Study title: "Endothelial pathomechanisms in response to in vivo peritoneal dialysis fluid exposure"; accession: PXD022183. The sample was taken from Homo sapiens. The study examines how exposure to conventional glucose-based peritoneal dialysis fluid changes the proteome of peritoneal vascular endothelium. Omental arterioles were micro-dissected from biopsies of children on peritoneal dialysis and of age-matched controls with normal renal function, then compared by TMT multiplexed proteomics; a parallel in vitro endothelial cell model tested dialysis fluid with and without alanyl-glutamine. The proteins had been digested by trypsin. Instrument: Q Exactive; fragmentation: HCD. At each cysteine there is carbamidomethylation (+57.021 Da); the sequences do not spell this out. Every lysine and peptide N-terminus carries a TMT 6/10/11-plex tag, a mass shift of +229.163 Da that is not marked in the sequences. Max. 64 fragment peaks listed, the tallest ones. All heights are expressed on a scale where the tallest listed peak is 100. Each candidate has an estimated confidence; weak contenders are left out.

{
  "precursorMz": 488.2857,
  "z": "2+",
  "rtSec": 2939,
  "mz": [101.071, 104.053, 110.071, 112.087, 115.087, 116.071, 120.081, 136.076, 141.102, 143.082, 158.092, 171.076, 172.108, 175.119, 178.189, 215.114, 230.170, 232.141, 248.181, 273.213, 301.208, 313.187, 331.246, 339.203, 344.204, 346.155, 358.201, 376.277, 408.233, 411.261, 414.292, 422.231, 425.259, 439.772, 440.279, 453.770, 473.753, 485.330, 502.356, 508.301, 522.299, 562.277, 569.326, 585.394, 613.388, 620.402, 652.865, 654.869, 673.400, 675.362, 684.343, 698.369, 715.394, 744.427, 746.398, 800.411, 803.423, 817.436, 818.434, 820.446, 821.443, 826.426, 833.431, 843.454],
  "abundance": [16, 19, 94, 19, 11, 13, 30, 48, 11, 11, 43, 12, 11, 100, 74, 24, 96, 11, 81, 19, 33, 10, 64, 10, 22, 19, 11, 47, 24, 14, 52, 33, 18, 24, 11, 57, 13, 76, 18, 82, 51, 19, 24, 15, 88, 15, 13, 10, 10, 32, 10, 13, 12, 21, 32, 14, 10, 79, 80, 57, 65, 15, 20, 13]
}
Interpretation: ALAQMGR (prob. 99%)
Mods: only the fixed ones
Calculated monoisotopic mass: 974.5534 Da
Precursor error: +3.5 ppm
Explained intensity: 34%
Bond coverage: 6 of 6
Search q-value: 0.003
Ions assigned:
mz,ion
175.119,y1
230.170,whole tag
613.388,b4
485.330,b3
414.292,b2
158.092,y1-17
301.208,b1
675.362,y6
215.114,y2-17
744.427,b5
562.277,y5
104.053,imm M
346.155,y3-17
112.087,imm R-17
273.213,a1
101.071,imm Q
585.394,a4
232.141,y2
313.187,internal LAQ